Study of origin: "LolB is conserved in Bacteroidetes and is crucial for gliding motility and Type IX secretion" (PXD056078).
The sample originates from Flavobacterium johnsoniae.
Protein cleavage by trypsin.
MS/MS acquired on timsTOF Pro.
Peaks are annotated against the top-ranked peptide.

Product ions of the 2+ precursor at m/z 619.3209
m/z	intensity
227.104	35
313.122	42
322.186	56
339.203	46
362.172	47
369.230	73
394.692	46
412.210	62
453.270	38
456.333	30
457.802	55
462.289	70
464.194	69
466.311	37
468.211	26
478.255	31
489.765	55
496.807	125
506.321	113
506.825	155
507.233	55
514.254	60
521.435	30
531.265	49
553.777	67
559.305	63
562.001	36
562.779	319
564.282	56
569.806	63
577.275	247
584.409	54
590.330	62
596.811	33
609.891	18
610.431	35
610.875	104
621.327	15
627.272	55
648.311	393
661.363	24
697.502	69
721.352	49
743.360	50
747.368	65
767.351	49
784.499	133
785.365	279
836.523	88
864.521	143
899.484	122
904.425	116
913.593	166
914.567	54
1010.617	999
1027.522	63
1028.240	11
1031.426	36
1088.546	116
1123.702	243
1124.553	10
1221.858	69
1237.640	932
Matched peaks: 464.194: y3+ +EC(cam)R; 577.275: y4+ +I; 648.311: y5+ +A; 785.365: y6+ +H; 514.254: y8++ +EL; 1124.553: y9+ +P; 562.779: y9++; 453.270: b4+; 590.330: b5+ +H; 661.363: b6+ +A; 767.351: y6-H2O+; 553.777: y9-H2O++; 322.186: b6-H2O++; 1237.640: precursor+
Best match: LPELHAIEC(cam)R
Probability correct: 99%
Other possibilities: nothing close
Chemical formula: C53H88N16O16S | Monoisotopic mass: 1236.6285 Da | Error: -1.0 ppm | Matched intensity: 38% | Bonds covered: 6 of 9 | Neutral mass: 1236.627 Da | Residues whose order the peaks leave open: E3-L4, E8-R10